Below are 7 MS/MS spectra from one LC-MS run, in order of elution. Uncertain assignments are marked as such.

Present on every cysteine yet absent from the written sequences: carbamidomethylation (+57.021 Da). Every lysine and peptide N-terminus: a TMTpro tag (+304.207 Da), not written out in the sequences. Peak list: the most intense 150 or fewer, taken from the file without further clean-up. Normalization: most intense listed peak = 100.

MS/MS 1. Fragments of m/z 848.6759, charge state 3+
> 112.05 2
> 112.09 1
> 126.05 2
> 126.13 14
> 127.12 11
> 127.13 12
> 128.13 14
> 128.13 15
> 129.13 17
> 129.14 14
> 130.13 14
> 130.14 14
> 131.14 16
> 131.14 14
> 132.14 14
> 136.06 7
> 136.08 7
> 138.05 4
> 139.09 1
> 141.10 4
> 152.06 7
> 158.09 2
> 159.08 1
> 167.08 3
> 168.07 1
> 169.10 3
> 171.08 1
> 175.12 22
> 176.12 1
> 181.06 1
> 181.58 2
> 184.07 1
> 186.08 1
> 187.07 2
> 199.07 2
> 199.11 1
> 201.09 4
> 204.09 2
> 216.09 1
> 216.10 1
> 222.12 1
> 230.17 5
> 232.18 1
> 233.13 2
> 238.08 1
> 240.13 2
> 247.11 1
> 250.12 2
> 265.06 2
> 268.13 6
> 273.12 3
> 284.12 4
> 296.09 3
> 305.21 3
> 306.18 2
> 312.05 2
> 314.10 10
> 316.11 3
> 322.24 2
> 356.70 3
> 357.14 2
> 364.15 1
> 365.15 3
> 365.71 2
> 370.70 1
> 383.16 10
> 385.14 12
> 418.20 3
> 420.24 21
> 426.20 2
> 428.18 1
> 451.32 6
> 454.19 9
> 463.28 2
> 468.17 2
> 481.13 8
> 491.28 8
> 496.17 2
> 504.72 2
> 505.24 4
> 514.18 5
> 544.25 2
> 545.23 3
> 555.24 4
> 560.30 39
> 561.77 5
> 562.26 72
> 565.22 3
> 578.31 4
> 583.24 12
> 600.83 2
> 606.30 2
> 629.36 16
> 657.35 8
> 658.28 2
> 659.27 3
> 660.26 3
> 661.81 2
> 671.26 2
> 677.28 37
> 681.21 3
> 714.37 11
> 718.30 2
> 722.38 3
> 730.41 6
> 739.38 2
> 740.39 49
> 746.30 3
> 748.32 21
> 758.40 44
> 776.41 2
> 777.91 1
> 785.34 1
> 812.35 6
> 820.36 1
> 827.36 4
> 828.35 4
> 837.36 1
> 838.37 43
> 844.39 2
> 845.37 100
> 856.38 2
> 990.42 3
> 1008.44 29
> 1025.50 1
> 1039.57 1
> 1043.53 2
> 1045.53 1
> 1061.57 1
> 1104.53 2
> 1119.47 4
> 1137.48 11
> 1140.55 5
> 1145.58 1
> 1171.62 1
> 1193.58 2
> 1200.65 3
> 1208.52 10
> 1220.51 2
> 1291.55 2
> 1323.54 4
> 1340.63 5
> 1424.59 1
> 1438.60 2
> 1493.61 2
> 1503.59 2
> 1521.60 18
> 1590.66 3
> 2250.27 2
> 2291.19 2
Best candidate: DASPT[Phospho]PST[Phospho]DAEYPAN[Deamidated]GSGADR
Probability correct: 0.90
Competing matches: n/a
Protein: Cytoplasmic protein NCK2 (Nck2, O55033); Order taken from the database: P4-T5, P6-T8, G18-D20
Peak identities:
ion	m/z
y1	175.12
y4	418.20
y5	505.24
y6	562.26
y7	677.28
y8	748.32
y9	845.37
y10	1008.44
y10++	504.72
y11	1137.48
y12	1208.52
y13	1323.54
b1	420.24
b2	491.28
b3	578.31
b5	856.38
y1-NH3	158.09
y2-NH3	273.12
y6-H2O	544.25
y6-NH3	545.23
y7-H2O	659.27
y7-NH3	660.26
y9-H2O	827.36
y9-NH3	828.35
y10-H2O	990.42
y11-H2O	1119.47
y15-H3PO4	1493.61
y16-H3PO4	1590.66
b3-H2O	560.30
b4-H2O	657.35
b5-H3PO4	758.40
b5-H2O	838.37
b11-H3PO4	1438.60
a2	463.28
int(PA-CO)	141.10
int(AS)	159.08
int(PA)	169.10
int(DA)	187.07
int(AE)	201.09
int(SGA)	216.10
int(PAN[Deamidated])	284.12
int(DAE)	316.11
int(AEY)	364.15
int(PAN[Deamidated]GS)	428.18
int(PST[Phospho]D)	481.13
int(PST[Phospho]DAE)	681.21
immonium R-NH3	112.09
immonium Y	136.08
cleaved tag	305.21
reporter ion	126.13
reporter ion	127.12
reporter ion	127.13
reporter ion	128.13
reporter ion	128.13
reporter ion	129.13
reporter ion	129.14
reporter ion	130.13
reporter ion	130.14
reporter ion	131.14
reporter ion	131.14
reporter ion	132.14
y1 isotope	176.12

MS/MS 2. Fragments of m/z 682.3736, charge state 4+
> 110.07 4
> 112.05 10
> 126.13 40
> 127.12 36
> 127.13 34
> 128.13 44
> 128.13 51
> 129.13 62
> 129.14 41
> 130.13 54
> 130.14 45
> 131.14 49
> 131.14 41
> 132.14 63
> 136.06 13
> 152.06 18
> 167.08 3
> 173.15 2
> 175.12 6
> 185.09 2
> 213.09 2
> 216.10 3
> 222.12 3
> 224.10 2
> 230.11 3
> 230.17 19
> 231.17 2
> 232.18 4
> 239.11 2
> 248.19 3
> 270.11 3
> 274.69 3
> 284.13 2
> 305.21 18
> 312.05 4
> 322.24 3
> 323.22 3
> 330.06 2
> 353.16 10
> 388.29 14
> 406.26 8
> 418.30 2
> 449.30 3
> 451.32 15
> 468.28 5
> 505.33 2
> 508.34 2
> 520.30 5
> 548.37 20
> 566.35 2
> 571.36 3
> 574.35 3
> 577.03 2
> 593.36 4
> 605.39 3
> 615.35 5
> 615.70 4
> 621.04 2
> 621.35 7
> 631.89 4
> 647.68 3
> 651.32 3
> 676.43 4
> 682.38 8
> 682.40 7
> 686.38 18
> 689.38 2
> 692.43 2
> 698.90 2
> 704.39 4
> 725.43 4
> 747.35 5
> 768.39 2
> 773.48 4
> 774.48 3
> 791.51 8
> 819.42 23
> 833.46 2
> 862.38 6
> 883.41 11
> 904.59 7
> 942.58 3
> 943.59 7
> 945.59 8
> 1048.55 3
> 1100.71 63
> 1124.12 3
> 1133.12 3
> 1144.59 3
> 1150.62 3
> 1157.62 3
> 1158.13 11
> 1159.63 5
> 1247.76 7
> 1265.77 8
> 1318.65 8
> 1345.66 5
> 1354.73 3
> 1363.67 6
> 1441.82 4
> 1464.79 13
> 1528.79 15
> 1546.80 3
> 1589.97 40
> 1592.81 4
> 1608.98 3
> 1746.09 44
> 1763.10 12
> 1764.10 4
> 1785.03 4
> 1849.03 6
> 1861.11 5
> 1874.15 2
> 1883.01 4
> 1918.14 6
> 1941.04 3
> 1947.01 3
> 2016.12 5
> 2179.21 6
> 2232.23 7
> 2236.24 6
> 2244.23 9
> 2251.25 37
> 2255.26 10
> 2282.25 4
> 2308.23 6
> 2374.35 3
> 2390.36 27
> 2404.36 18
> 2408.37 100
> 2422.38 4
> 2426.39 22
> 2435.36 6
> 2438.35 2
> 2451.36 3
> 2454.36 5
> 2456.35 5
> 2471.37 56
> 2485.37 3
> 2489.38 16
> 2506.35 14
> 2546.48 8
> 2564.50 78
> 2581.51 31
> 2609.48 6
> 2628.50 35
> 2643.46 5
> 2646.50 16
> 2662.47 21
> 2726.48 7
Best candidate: TNTM[Oxidation]N[Deamidated]GS[Phospho]KSPVISRPK
Probability correct: 0.65
Competing matches: n/a
Peak identities:
ion	m/z
y1	451.32
y2	548.37
y2++	274.69
y4	791.51
y5	904.59
y7	1100.71
b1	406.26
b2	520.30
b3	621.35
b4	768.39
b5	883.41
y11-H3PO4	1746.09
y12-H3PO4	1861.11
b4-CH4SO	704.39
b5-CH4SO	819.42
b9-H3PO4	1528.79
a3	593.36
precursor	2726.48
cleaved tag	305.21
reporter ion	126.13
reporter ion	127.12
reporter ion	127.13
reporter ion	128.13
reporter ion	128.13
reporter ion	129.13
reporter ion	129.14
reporter ion	130.13
reporter ion	130.14
reporter ion	131.14
reporter ion	131.14
reporter ion	132.14

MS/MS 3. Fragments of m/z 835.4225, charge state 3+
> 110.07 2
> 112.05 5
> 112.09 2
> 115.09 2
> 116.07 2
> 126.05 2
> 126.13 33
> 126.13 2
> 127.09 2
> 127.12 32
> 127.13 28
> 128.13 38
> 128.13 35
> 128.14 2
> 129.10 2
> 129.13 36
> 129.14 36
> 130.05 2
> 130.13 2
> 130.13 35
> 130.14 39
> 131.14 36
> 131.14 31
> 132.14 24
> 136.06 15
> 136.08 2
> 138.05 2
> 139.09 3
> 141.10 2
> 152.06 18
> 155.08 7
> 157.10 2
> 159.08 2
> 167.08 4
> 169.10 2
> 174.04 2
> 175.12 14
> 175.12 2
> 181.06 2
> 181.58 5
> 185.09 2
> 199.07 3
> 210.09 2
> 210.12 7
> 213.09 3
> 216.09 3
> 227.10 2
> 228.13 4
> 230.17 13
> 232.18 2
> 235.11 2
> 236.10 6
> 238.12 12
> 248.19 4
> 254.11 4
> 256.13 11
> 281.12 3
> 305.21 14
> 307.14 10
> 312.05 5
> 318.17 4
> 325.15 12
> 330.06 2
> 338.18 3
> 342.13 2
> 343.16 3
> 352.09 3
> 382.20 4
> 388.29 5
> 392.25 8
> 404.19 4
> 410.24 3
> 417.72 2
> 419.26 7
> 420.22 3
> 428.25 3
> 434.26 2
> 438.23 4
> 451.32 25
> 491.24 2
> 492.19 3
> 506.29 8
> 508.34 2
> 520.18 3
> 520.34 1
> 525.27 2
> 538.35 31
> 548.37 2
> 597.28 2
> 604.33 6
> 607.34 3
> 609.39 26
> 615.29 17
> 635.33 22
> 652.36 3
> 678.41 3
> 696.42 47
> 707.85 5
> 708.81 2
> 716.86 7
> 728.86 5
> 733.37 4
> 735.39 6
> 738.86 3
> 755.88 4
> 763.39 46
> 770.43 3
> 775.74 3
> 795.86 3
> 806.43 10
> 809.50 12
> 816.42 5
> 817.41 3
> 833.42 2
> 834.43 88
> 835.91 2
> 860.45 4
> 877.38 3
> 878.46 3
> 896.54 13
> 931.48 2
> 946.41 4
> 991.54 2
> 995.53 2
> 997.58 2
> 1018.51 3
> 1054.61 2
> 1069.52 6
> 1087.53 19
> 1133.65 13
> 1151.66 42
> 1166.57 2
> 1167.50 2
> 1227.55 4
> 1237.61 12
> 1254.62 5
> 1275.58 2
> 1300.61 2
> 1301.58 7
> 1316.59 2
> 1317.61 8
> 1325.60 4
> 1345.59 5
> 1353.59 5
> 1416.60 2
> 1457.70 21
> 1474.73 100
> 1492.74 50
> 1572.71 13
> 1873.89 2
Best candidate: NSEQAPSS[Phospho]PAPGTSLSASK
Probability correct: 0.98
Competing matches: n/a
Protein: DNA ligase 3 (Lig3, P97386); Order taken from the database: A5-P6, S8-A10
Peak identities:
ion	m/z
y1	451.32
y2	538.35
y3	609.39
y4	696.42
y5	809.50
y6	896.54
y7	997.58
y8	1054.61
y9	1151.66
b1	419.26
b2	506.29
b3	635.33
b4	763.39
b6	931.48
b7	1018.51
b10	1353.59
y2-H2O	520.34
y4-H2O	678.41
y9-H2O	1133.65
b5-H2O	816.42
b5-NH3	817.41
b8-H3PO4	1087.53
b8-H2O	1167.50
a3	607.34
a4	735.39
a10	1325.60
int(APS-H2O)	238.12
int(APS)	256.13
int(PGTS)	343.16
int(PSS[Phospho])	352.09
int(PSS[Phospho]PA)	520.18
cleaved tag	305.21
reporter ion	126.13
reporter ion	126.13
reporter ion	127.12
reporter ion	127.13
reporter ion	128.13
reporter ion	128.13
reporter ion	128.14
reporter ion	129.13
reporter ion	129.14
reporter ion	130.13
reporter ion	130.13
reporter ion	130.14
reporter ion	131.14
reporter ion	131.14
reporter ion	132.14

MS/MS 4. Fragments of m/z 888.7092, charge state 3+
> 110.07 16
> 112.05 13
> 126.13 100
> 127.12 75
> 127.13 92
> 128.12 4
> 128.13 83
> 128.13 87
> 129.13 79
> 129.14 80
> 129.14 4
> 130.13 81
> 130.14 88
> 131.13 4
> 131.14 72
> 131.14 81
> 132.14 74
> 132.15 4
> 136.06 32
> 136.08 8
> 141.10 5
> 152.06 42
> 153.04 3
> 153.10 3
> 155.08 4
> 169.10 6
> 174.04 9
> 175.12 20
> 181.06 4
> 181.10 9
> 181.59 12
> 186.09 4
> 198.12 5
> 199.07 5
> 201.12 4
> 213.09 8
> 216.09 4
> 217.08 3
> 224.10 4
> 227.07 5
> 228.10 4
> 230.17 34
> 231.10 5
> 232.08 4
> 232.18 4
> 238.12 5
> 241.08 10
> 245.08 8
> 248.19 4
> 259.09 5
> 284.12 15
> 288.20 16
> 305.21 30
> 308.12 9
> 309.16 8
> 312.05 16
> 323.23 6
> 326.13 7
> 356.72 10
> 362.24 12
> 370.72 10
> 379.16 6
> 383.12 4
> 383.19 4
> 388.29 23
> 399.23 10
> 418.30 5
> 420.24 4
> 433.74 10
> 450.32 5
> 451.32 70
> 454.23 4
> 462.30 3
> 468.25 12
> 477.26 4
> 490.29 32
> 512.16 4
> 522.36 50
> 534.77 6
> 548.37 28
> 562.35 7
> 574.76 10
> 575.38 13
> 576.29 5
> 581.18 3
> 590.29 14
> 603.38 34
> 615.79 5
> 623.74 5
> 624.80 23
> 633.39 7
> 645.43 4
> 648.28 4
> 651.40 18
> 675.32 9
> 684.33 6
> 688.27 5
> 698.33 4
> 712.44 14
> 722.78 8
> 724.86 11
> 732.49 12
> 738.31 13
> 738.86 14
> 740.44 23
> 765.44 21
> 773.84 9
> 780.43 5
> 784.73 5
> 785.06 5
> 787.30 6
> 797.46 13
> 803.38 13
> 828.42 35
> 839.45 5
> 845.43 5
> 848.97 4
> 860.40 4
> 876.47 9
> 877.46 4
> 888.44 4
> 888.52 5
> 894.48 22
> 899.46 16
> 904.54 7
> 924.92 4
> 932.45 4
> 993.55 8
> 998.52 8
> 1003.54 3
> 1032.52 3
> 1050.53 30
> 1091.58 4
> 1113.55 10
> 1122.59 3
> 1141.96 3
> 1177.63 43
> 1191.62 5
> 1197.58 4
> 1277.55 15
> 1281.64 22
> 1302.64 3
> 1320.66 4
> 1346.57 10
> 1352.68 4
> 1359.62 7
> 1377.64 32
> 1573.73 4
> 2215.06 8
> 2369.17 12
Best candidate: GQLHGS[Phospho]S[Phospho]DES[Phospho]EVENEAK
Probability correct: 0.99
Competing matches: n/a
Protein: U3 small nucleolar RNA-associated protein 18 homolog (Utp18, Q5SSI6); Order taken from the database: S6-D8
Peak identities:
ion	m/z
y1	451.32
y2	522.36
y3	651.40
y4	765.44
y5	894.48
y6	993.55
y7	1122.59
b1	362.24
b2	490.29
b3	603.38
b4	740.44
b4++	370.72
b5	797.46
b5++	399.23
b8++	623.74
b9++	688.27
y3-H2O	633.39
y5-H2O	876.47
y5-NH3	877.46
y8-H3PO4	1191.62
y9-H3PO4	1320.66
b5-NH3	780.43
b6-H3PO4++	433.74
b8-H3PO4++	574.76
b9-H3PO4	1277.55
b10-H3PO4++	722.78
b11-H3PO4++	787.30
a2	462.30
a3	575.38
a4	712.44
immonium H	110.07
cleaved tag	305.21
reporter ion	126.13
reporter ion	127.12
reporter ion	127.13
reporter ion	128.12
reporter ion	128.13
reporter ion	128.13
reporter ion	129.13
reporter ion	129.14
reporter ion	129.14
reporter ion	130.13
reporter ion	130.14
reporter ion	131.13
reporter ion	131.14
reporter ion	131.14
reporter ion	132.14
reporter ion	132.15

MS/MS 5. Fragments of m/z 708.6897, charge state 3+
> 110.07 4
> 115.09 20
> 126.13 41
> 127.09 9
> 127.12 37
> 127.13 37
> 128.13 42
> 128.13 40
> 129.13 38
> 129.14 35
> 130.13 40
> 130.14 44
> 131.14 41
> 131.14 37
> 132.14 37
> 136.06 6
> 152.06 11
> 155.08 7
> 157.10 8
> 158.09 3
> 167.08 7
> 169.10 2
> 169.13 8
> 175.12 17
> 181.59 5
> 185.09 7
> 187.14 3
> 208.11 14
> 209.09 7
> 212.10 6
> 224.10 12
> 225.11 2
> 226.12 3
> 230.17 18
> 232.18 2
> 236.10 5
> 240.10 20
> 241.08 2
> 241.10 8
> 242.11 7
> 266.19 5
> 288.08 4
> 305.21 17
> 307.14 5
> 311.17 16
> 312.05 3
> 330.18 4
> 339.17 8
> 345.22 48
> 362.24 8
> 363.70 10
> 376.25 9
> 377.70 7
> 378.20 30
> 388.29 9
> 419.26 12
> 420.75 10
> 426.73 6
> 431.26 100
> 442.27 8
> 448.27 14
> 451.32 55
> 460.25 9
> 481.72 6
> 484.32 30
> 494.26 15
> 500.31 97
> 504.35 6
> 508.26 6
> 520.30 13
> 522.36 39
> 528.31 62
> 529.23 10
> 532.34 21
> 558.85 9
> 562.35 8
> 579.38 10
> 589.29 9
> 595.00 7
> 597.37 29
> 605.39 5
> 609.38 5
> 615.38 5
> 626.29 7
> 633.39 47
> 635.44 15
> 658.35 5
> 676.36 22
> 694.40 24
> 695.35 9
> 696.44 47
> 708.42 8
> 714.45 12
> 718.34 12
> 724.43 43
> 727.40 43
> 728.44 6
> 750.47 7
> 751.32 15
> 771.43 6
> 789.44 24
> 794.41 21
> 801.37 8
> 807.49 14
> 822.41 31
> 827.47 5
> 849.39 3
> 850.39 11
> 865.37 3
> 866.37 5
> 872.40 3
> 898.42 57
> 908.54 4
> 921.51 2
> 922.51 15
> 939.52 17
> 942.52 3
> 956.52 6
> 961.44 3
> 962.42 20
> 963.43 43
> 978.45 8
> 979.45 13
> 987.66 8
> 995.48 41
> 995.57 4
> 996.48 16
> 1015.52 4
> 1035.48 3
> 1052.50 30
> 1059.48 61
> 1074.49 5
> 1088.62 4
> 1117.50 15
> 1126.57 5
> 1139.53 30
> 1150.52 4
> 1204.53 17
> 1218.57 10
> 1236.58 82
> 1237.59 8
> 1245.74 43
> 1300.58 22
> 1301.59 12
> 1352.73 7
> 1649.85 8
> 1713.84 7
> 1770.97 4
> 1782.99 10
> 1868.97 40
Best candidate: NLTS[Phospho]SPAM[Oxidation]N[Deamidated]GDLAK
Probability correct: 0.90
Competing matches: n/a
Protein: 182 kDa tankyrase-1-binding protein (Tnks1bp1, P58871); Order taken from the database: S4-M8
Peak identities:
ion	m/z
y1	451.32
y2	522.36
y3	635.44
y4	750.47
y5	807.49
y6	922.51
b1	419.26
b2	532.34
b3	633.39
b3-H2O	615.38
b5-H3PO4	789.44
a2	504.35
a3	605.39
cleaved tag	305.21
reporter ion	126.13
reporter ion	127.12
reporter ion	127.13
reporter ion	128.13
reporter ion	128.13
reporter ion	129.13
reporter ion	129.14
reporter ion	130.13
reporter ion	130.14
reporter ion	131.14
reporter ion	131.14
reporter ion	132.14

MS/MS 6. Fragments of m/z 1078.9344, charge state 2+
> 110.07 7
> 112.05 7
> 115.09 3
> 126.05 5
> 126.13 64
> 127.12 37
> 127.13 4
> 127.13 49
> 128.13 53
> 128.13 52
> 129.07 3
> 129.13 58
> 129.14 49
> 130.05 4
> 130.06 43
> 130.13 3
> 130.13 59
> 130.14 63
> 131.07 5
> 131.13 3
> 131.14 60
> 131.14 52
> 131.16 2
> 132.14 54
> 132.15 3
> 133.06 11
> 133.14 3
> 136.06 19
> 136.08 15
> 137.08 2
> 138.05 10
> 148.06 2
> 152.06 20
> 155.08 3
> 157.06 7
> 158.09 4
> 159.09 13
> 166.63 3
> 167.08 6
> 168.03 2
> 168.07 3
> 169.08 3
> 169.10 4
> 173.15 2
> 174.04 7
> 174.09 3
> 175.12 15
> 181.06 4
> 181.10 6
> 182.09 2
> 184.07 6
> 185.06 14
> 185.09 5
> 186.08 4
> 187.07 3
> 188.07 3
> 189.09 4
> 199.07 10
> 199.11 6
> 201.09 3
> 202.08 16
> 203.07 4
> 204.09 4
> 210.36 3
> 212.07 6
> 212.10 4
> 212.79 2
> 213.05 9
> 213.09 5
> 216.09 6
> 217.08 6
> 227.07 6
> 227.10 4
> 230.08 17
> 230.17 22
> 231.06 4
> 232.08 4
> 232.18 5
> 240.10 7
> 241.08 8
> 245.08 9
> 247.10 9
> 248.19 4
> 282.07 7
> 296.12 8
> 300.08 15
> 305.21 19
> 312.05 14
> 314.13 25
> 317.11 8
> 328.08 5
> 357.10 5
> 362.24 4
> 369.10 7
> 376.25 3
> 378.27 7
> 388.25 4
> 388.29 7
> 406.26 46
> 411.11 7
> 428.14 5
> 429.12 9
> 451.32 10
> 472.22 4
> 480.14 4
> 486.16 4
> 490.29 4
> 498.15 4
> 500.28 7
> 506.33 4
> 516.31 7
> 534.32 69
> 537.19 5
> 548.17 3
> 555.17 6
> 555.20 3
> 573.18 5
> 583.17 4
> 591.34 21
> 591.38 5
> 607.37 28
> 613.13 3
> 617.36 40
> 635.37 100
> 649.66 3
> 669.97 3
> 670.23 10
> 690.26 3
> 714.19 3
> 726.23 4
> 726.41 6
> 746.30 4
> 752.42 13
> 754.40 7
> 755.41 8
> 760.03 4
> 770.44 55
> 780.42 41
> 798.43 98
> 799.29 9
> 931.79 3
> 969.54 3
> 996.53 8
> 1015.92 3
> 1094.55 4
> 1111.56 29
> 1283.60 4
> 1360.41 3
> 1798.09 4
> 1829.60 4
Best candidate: TQTYPTDWS[Phospho]DDESNN
Probability correct: 0.90
Competing matches: TQTYPTDWSDDES[Phospho]NN [0.10]
These differ only in where the modification sits.
Protein: Protein kinase C and casein kinase substrate in neurons protein 2 (Pacsin2, Q9WVE8); Order taken from the database: P5-T6, W8-S13
Peak identities under the best match:
ion	m/z
y2	247.10
b1	406.26
b2	534.32
b3	635.37
b4	798.43
b6	996.53
b7	1111.56
y2-NH3	230.08
y3-NH3	317.11
b2-H2O	516.31
b3-H2O	617.36
b4-H2O	780.42
a1	378.27
a2	506.33
a3	607.37
a4	770.44
int(SN-CO)	174.09
int(PT-H2O)	181.10
int(SN-H2O)	184.07
int(TD-CO)	189.09
int(TD-H2O)	199.07
int(PT)	199.11
int(SN)	202.08
int(DD-CO)	203.07
int(TD)	217.08
int(DE-H2O)	227.07
int(DD)	231.06
int(DE)	245.08
int(PTD-H2O)	296.12
int(PTD)	314.13
immonium Y	136.08
immonium W	159.09
cleaved tag	305.21
reporter ion	126.13
reporter ion	127.12
reporter ion	127.13
reporter ion	127.13
reporter ion	128.13
reporter ion	128.13
reporter ion	129.13
reporter ion	129.14
reporter ion	130.13
reporter ion	130.13
reporter ion	130.14
reporter ion	131.13
reporter ion	131.14
reporter ion	131.14
reporter ion	132.14
reporter ion	132.15
reporter ion	133.14
immonium Y isotope	137.08

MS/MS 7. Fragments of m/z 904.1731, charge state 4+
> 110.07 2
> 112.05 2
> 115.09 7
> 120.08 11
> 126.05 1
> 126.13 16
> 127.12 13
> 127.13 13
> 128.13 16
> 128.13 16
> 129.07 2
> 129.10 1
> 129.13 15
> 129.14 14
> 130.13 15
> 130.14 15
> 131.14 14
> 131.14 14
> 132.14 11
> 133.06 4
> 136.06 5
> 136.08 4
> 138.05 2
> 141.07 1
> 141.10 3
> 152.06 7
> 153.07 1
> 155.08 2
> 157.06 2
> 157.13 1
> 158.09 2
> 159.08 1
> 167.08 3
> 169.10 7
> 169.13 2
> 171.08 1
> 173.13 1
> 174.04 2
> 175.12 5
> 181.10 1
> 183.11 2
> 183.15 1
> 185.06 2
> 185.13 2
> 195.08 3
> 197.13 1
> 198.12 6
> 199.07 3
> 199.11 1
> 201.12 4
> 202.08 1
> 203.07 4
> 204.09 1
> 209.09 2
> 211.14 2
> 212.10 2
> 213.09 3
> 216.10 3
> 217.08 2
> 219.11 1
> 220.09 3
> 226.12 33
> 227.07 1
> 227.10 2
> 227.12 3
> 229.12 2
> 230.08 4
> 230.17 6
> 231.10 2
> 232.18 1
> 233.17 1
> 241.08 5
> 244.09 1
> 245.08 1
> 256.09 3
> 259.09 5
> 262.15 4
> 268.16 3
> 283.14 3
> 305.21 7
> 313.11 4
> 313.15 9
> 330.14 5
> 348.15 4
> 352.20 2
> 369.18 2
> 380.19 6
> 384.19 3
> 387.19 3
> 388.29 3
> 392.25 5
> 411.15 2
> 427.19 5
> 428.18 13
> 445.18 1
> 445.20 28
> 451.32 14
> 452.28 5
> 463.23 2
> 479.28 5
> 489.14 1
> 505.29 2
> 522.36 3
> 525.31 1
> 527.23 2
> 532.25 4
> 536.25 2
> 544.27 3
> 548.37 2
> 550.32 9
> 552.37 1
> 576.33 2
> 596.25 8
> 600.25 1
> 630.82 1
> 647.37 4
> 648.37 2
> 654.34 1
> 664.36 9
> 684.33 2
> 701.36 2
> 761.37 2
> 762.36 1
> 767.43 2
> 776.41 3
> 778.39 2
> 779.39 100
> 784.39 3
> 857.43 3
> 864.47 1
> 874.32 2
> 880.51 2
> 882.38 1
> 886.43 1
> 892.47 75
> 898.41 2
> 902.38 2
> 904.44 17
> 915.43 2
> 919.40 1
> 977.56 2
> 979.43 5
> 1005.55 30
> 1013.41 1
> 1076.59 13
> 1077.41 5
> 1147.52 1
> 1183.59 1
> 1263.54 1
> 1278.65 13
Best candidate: SSANDLLASDIFASEPPGQM[Oxidation]S[Phospho]PTGQPAVPQSN
Probability correct: 0.70
Competing matches: SSANDLLASDIFASEPPGQM[Oxidation]SPT[Phospho]GQPAVPQSN [0.10]; SSANDLLASDIFAS[Phospho]EPPGQM[Oxidation]SPTGQPAVPQSN [0.05]
These differ only in where the modification sits.
Protein: Disabled homolog 2 (Dab2, P98078)
Peak identities under the best match:
ion	m/z
y2	220.09
y3	348.15
y4	445.20
y5	544.27
b1	392.25
b2	479.28
b3	550.32
b4	664.36
b5	779.39
b6	892.47
b7	1005.55
b8	1076.59
b10	1278.65
y2-H2O	202.08
y2-NH3	203.07
y3-H2O	330.14
y4-H2O	427.19
y4-NH3	428.18
b5-H2O	761.37
b5-NH3	762.36
a6	864.47
a7	977.56
int(SA-H2O)	141.07
int(PA-CO)	141.10
int(PG)	155.08
int(LA-CO)	157.13
int(SA)	159.08
int(PA)	169.10
int(VP-CO)	169.13
int(PT-H2O)	181.10
int(LA)	185.13
int(VP)	197.13
int(QP-CO)	198.12
int(SE-H2O)	199.07
int(PT)	199.11
int(DL-CO)	201.12
int(EP-H2O)	209.09
int(QS)	216.10
int(SE)	217.08
int(FA)	219.11
int(QP)	226.12
int(EP)	227.10
int(DL)	229.12
int(ND)	230.08
int(PGQ)	283.14
int(PQS)	313.15
int(PPGQ)	380.19
int(PTGQ)	384.19
int(LASD)	387.19
int(PPGQM[Oxidation])	527.23
immonium F	120.08
cleaved tag	305.21
reporter ion	126.13
reporter ion	127.12
reporter ion	127.13
reporter ion	128.13
reporter ion	128.13
reporter ion	129.13
reporter ion	129.14
reporter ion	130.13
reporter ion	130.14
reporter ion	131.14
reporter ion	131.14
reporter ion	132.14
int(QP) isotope	227.12

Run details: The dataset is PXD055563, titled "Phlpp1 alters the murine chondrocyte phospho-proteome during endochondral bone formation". Material from Mus musculus was analysed. The sample: material: chondrocytes; extract: phosphopeptide enriched (Fe-NTA); fraction: 06. The protein sample was treated with trypsin for digestion. Analysis was carried out on Orbitrap Fusion Lumos.